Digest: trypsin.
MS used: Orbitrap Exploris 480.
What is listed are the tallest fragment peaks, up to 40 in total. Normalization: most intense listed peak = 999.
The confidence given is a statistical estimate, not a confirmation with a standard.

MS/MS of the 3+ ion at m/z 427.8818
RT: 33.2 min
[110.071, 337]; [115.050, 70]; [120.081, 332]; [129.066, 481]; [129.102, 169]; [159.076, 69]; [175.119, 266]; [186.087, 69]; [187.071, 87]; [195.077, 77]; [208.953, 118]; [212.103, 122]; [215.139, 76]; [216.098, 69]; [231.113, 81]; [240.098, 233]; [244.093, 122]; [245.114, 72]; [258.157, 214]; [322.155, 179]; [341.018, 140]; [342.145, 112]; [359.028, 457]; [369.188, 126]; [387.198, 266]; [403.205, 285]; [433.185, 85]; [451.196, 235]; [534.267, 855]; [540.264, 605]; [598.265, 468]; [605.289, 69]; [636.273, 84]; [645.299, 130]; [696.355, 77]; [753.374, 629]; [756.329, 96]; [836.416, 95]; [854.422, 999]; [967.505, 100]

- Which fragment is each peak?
  175.119: y1
403.205: y4
540.264: y5
696.355: y7
753.374: y8
854.422: y9
967.505: y10
129.066: b2
186.087: b3
836.416: y9-H2O
115.050: int GG
159.076: int TG
187.071: int GE
215.139: int IT
216.098: int TGG
244.093: int GGE
110.071: imm(H)

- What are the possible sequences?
  * AGGEITGGVHGGNR [99%]

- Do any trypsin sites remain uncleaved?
  There are none.

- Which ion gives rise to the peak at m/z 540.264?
  The signal at m/z 540.264 corresponds to y5, namely the last 5 residues (HGGNR), charge 1+.